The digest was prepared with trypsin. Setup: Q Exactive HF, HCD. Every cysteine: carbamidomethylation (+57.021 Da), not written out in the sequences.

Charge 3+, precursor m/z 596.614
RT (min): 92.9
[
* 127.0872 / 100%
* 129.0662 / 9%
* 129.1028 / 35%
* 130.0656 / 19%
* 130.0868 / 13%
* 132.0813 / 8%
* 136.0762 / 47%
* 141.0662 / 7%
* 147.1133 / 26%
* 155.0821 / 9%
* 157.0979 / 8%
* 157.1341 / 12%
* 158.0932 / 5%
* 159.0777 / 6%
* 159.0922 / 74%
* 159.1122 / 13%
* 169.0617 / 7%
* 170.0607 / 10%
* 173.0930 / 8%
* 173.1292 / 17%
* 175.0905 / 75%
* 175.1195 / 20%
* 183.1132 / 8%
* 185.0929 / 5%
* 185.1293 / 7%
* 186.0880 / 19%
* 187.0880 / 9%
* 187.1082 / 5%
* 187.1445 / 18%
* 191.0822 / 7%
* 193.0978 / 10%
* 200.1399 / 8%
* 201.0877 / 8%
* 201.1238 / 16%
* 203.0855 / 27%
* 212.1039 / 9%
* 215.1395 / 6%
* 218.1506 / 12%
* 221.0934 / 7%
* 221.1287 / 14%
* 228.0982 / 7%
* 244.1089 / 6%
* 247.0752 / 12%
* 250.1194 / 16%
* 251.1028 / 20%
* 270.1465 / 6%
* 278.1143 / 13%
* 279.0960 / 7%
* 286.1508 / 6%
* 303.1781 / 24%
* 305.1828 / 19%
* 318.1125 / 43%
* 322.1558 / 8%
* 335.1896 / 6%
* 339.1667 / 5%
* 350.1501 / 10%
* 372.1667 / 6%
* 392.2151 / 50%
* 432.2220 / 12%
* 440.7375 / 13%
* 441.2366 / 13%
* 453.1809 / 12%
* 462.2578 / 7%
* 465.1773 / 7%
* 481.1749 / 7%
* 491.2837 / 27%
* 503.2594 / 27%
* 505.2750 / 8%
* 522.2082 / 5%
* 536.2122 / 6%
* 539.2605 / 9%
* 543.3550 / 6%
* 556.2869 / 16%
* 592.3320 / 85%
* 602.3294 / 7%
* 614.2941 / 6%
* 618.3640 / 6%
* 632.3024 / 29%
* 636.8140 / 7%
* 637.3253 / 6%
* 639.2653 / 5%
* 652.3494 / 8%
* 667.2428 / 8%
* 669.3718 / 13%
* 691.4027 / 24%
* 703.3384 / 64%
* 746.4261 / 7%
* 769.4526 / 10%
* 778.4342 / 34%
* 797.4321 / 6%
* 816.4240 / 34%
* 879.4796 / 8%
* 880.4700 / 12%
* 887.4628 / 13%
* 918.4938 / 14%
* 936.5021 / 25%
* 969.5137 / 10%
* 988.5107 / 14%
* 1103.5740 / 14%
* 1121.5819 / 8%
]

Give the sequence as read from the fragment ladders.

Precursor m/z 596.614 at 3+ works out to 1786.820 Da neutral mass.

For the y series, read from the C-terminus and start from water plus a proton (19.018):
y1 147.1133: +128.0955 = K
y2 218.1506: +71.0373 = A
y3 305.1828: +87.0322 = S
y4 392.2151: +87.0323 = S
y5 491.2837: +99.0686 = V
y6 592.3320: +101.0483 = T
y7 691.4027: +99.0707 = V
y8 778.4342: +87.0315 = S
y9 879.4796: +101.0454 = T
y10 936.5021: +57.0225 = G
y12 1121.5819: +185.0798 = possibly A + N, or G + Q (order not shown)
Subtracting the last y ion from MH+: 666.25 = a gap, not read here

From the N-terminus, the b series, with one proton (1.007) as its origin:
b2 203.0855: +202.0782 = possibly A + M, or D + S, or T + T (order not shown)
b3 318.1125: +115.0270 = D
b4 481.1749: +163.0624 = Y

b 481.1749 plus y 1121.5819 differs from the neutral mass plus two protons by 186.08 = W

The steps fix <202.0782>DYW<185.0798>GTSVTVSSAK, where a mass stands for residues that they leave open.

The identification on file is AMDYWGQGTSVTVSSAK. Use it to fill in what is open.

202.0782 Da is AM, whose residues add up to 202.078.
185.0798 Da is GQ, whose residues add up to 185.080.
The whole peptide comes to 1786.820 Da, against 1786.820 measured.

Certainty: confident
Labelled peaks:
592.3320  y6+
175.0905  a2+
159.0922  immonium W
392.2151  y4+
136.0762  immonium Y
318.1125  b3+
129.1028  y1-H2O+
778.4342  y8+
491.2837  y5+
203.0855  b2+
147.1133  y1+
936.5021  y10+
691.4027  y7+
305.1828  y3+
201.1238  y2-NH3+
918.4938  y10-H2O+
1103.5740  y12-H2O+
130.0868  y1-NH3+
453.1809  a4+
218.1506  y2+
879.4796  y9+
1121.5819  y12+
200.1399  y2-H2O+
465.1773  DYW internal
481.1749  b4+
372.1667  WGQ internal